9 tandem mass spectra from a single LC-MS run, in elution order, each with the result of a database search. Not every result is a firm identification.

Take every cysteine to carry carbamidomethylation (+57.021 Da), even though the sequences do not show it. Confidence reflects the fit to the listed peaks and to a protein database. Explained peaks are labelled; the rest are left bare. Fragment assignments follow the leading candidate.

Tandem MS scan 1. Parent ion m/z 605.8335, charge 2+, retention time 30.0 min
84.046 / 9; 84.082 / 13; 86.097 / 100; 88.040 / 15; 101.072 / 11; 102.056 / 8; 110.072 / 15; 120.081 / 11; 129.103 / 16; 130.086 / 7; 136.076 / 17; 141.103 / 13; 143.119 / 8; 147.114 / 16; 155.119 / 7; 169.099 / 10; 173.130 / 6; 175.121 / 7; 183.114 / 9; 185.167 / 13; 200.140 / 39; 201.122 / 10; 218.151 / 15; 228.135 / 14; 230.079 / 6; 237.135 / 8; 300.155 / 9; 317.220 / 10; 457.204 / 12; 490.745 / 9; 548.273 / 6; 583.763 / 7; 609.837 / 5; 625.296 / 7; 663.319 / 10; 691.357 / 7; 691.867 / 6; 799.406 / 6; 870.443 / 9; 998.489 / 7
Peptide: unidentified

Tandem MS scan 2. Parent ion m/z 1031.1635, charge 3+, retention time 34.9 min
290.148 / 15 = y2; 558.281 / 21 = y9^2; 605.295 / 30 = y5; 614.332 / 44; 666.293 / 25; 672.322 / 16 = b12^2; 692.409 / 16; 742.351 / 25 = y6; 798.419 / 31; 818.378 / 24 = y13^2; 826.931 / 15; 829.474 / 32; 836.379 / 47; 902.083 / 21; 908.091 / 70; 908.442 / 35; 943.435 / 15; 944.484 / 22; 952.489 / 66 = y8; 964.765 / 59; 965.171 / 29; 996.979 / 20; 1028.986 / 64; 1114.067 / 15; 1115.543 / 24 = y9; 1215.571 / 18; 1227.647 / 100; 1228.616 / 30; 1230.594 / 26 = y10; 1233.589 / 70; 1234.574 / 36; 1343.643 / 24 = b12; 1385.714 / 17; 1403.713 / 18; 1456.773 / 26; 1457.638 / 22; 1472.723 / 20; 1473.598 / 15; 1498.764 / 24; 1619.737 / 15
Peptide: WTTAPK[Methyl]PTMADELYNQDYPIHSVEDR
How sure: 0.20
Alternative assignments: WTTAPKPTMADE[Methyl]LYNQDYPIHSVEDR (0.10); WTTAPKPTMAD[Methyl]ELYNQDYPIHSVEDR (0.05)
The doubt is over which residue is modified.

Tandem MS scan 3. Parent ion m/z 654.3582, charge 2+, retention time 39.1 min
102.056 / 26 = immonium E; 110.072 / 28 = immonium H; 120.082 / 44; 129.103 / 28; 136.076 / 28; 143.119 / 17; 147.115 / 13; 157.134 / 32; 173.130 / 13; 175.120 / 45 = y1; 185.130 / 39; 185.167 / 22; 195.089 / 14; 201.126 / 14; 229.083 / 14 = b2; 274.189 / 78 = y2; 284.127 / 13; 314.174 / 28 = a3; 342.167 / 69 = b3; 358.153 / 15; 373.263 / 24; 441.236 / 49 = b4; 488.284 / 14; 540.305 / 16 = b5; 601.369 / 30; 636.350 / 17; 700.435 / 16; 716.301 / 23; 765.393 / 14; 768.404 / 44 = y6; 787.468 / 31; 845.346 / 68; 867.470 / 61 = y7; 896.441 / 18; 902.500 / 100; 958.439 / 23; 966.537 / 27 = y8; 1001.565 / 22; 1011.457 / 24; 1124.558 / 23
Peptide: [Formyl]-EALVVLHEDVR
How sure: 0.90
Matched intensity: 40%

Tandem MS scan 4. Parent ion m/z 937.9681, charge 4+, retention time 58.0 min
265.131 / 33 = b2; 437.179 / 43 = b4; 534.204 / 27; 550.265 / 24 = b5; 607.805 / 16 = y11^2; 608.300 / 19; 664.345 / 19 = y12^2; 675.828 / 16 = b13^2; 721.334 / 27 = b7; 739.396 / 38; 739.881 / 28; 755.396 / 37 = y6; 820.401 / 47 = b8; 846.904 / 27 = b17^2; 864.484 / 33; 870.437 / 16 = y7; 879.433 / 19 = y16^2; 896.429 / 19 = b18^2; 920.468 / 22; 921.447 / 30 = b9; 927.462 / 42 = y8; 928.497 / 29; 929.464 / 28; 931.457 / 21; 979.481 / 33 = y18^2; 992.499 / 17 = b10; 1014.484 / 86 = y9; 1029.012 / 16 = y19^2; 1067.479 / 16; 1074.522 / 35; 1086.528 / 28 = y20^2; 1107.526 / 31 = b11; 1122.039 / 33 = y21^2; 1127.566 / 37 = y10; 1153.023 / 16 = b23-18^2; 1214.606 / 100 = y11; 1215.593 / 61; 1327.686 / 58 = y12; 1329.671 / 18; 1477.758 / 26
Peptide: [Formyl]-HVGDLGNVTADKDGVADVSIEDSVISLSGDHCIIGR
How sure: 0.65

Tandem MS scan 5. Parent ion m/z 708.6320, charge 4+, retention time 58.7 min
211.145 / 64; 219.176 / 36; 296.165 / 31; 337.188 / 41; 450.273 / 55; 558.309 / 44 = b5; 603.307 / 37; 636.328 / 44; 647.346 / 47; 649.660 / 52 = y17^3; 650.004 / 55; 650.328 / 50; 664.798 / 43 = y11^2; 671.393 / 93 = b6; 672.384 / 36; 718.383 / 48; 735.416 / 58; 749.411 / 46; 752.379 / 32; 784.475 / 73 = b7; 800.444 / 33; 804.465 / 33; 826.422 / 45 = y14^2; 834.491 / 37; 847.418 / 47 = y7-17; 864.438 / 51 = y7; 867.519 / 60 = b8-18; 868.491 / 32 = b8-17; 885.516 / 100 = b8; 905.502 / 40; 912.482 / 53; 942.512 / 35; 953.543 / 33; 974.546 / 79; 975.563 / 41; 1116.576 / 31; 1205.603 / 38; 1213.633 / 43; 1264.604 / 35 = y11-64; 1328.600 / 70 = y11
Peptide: K[Methyl]AGWTIITPPTPIIPDDHPLWM[Oxidation]SSK
How sure: 0.30
Alternative assignments: K[Methyl]AGWTIITPPTPIIPDDHP[Oxidation]LWMSSK (0.05)
The doubt is over which residue is modified.

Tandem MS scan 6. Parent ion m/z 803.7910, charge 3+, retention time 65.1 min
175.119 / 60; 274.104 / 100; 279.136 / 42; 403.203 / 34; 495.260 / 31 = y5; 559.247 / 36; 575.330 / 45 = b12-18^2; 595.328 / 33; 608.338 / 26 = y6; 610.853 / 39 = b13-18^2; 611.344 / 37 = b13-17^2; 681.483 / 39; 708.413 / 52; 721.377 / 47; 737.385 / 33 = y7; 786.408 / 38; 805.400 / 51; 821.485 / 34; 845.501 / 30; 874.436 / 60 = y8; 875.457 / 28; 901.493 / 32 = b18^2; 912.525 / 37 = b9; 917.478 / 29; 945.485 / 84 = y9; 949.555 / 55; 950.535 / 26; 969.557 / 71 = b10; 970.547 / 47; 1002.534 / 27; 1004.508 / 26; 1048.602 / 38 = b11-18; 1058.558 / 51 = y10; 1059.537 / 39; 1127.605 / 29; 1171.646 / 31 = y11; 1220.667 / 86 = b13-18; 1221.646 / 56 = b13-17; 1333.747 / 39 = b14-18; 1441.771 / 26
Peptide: K[Methyl]GLIAAICAGPTALLAHEIGFGSK
How sure: 0.35

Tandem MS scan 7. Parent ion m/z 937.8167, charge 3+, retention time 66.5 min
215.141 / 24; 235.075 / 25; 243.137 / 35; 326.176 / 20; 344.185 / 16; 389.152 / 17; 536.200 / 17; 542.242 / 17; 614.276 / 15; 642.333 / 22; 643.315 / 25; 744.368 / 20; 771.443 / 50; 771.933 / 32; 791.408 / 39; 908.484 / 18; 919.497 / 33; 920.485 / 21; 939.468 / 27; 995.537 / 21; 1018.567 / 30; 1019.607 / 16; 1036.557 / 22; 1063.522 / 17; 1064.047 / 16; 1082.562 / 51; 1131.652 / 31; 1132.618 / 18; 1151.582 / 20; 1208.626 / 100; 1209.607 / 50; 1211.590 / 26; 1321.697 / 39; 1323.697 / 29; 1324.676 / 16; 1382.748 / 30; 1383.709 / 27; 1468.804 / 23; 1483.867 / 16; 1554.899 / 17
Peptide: no peptide assigned

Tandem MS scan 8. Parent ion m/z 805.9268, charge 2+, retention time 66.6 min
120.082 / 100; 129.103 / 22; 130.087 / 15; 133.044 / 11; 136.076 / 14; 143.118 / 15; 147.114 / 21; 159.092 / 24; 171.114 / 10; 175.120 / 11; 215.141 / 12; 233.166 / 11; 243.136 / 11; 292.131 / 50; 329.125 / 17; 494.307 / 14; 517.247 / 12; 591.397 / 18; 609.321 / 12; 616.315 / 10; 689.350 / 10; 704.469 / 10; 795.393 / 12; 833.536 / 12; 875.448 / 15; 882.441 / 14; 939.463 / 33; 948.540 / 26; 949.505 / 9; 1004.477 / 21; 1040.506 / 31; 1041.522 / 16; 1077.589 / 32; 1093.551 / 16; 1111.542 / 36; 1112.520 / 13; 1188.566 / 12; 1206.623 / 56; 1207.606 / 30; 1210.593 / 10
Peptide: unidentified

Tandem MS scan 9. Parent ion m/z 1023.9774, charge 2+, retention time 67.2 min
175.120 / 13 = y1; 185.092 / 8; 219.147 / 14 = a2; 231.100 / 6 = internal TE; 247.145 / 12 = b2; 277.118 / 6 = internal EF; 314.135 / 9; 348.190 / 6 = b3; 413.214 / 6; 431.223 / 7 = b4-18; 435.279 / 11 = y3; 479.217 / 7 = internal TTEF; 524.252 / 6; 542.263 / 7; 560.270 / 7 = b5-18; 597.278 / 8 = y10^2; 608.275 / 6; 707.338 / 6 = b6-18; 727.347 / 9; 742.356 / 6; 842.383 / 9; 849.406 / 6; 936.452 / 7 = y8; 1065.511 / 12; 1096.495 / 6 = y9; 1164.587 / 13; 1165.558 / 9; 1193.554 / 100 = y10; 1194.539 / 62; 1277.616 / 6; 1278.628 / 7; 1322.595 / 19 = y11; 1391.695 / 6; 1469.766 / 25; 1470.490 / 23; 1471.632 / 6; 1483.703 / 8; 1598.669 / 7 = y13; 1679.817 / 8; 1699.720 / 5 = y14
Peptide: FVTTEFEPCFD[Dehydrated]AADFIR
How sure: 0.45
Alternative assignments: FVTTEFEPCFDAAD[Dehydrated]FIR (0.45)
The doubt is over which residue is modified.

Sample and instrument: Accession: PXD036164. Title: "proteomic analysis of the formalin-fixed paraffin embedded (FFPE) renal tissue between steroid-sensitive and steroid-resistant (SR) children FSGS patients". Organism: Homo sapiens. Sample details: material: kidney biopsy, formalin-fixed paraffin-embedded; clinical group: focal segmental glomerulosclerosis (children). The peptides come from proteins digested with trypsin. Spectra were acquired by HCD fragmentation; the instrument was Q Exactive HF.